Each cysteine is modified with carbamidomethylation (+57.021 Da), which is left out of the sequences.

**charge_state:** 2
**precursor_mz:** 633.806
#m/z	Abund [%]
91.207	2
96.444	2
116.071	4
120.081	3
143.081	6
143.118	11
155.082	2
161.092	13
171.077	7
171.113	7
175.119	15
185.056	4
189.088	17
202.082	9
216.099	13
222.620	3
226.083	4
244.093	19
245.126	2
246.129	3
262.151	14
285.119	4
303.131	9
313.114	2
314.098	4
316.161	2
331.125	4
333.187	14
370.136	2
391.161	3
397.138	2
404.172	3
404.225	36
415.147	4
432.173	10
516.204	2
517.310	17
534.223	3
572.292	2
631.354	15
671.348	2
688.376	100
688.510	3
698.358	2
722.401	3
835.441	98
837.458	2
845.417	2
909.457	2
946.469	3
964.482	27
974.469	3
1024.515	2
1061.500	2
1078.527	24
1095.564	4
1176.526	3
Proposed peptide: TSNEFGNLAASR, firm
Mods: none | Theoretical neutral mass: 1265.6000 Da | Cleavages seen: 10 of 11 | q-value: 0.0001 | Residues the ladder does not order: T1-S2
Peaks accounted for: 688.376 (y7), 835.441 (y8), 404.225 (y4), 964.482 (y9), 1078.527 (y10), 244.093 (internal NE), 189.088 (b2), 517.310 (y5), 631.354 (y6), 175.119 (y1), 262.151 (y2), 333.187 (y3), 161.092 (a2), 216.099 (internal NE-CO), 432.173 (b4), 303.131 (b3), 202.082 (internal SN), 171.077 (b2-H2O), 143.081 (internal AA), 226.083 (internal NE-H2O), 331.125 (internal SNE), 285.119 (b3-H2O), 415.147 (b4-NH3), 120.081 (imm(F)), 946.469 (y9-H2O), 391.161 (internal NEF), 1061.500 (y10-NH3), 671.348 (y7-NH3), 316.161 (y3-NH3), 245.126 (y2-NH3), 313.114 (internal SNE-H2O)

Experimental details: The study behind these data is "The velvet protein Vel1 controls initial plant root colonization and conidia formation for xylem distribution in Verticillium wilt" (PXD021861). The sample comes from Verticillium dahliae JR2. Recorded for this sample: strain: JR2; material: mycelium; medium: potato dextrose medium; time: 72 h growth; extract: GFP-Trap affinity pull-down. The digest was prepared with trypsin. Instrument of acquisition: Q Exactive HF. Fragments with a clear isotope pattern were recalculated as singly charged ions.